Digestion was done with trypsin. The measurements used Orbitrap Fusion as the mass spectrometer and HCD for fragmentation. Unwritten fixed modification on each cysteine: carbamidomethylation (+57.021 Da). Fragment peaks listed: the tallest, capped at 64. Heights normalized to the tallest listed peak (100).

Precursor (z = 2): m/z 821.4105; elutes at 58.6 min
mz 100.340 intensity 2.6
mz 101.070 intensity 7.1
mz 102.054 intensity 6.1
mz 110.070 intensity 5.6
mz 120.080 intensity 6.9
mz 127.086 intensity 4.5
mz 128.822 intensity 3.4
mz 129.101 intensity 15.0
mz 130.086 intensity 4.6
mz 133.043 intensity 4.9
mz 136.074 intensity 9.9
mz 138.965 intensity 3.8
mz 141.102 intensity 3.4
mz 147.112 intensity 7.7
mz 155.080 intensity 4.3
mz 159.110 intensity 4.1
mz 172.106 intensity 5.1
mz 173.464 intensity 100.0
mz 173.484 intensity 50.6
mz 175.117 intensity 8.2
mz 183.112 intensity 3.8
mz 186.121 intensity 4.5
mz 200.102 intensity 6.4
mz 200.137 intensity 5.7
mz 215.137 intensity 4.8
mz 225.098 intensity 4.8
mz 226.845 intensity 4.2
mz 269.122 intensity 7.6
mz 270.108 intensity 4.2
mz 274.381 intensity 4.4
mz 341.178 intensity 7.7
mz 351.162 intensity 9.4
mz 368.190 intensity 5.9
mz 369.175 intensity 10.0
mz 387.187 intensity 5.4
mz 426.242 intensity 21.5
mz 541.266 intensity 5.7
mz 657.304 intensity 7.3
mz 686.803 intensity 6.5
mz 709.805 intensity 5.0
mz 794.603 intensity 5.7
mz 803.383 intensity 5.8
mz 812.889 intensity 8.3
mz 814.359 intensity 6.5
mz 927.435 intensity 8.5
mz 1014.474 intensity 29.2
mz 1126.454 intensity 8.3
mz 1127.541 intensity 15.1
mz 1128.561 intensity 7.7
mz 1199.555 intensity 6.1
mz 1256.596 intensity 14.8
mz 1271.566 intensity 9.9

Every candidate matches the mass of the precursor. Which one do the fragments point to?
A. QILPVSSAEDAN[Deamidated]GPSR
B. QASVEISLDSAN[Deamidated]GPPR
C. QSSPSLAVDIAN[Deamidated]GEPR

B fits best. The b and y ions that match come to 1 for A, 8 for B and 1 for C.

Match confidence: firm
Identified fragments: 101.07 [a(1)] | 102.05 [imm E] | 172.11 [a(2)] | 175.12 [y(1)] | 200.10 [b(2)] | 269.12 [b(3)-H2O] | 270.11 [b(3)-NH3] | 368.19 [b(4)-H2O] | 369.18 [b(4)-NH3] | 426.24 [y(4)] | 541.27 [y(5)] | 812.89 [precursor-NH3^2+] | 814.36 [y(8)] | 927.44 [y(9)] | 1014.47 [y(10)] | 1256.60 [y(12)]